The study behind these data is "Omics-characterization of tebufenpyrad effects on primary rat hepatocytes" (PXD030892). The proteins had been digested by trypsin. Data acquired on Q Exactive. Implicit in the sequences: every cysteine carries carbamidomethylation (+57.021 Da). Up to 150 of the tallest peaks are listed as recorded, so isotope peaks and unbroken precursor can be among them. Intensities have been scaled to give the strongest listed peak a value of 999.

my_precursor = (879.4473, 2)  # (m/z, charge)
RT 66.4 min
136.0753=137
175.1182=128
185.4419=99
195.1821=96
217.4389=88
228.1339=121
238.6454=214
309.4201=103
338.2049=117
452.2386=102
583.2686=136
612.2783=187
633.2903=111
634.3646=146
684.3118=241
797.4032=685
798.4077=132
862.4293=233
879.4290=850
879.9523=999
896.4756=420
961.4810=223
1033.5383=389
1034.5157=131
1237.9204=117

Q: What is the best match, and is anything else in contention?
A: [-17.0265]-QLLNCLHVITMYNR
How sure: 99%

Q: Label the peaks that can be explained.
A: 136.0753 immonium Y | 175.1182 y(1) | 228.1339 internal LN | 338.2049 b(3) | 583.2686 y(4) | 612.2783 b(5) | 684.3118 y(5) | 797.4032 y(6) | 798.4077 y(6)+i | 862.4293 b(7) | 896.4756 y(7) | 961.4810 b(8) | 1033.5383 y(8)

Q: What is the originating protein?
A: Glycogen phosphorylase, liver form (Pygl, P09811), residues 577 to 590.

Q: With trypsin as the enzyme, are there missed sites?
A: No.

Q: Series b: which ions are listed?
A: b3, b5, b7 and b8.